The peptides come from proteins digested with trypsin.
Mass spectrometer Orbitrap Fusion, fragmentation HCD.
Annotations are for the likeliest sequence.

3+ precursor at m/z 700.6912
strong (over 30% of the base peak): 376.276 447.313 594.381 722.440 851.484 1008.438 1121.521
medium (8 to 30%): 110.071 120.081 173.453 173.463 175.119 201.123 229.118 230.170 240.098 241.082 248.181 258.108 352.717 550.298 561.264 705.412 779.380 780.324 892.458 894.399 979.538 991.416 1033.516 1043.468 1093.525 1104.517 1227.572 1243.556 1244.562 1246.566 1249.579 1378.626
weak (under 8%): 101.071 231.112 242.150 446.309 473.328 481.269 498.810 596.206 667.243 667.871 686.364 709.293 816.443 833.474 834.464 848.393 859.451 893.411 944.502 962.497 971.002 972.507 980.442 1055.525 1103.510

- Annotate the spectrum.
  376.276 is y(1) +K[+229.1629], 447.313 is y(2) +A, 594.381 is y(3) +F, 722.440 is y(4) +Q, 851.484 is y(5) +E, 979.538 is y(6) +Q, 229.118 is b(2) +DI, 550.298 is b(5) +LAH, 894.399 is b(8) +DND, 1008.438 is b(9) +N, 1121.521 is b(10) +L, 561.264 is b(10)(2+), 1249.579 is b(11) +Q, 1378.626 is b(12) +E, 705.412 is y(4)-NH3, 833.474 is y(5)-H2O, 481.269 is y(6)-H2O(2+), 991.416 is b(9)-NH3, 1103.510 is b(10)-H2O, 201.123 is a(2), 980.442 is a(9), 1093.525 is a(10), 240.098 is internal QE-H2O, 242.150 is internal LQ, 258.108 is internal QE, 101.071 is immonium Q, 110.071 is immonium H, 120.081 is immonium F, 230.170 is tag ion

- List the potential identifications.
  DILAHDNDNLQEQFAK[+229.1629] - very strong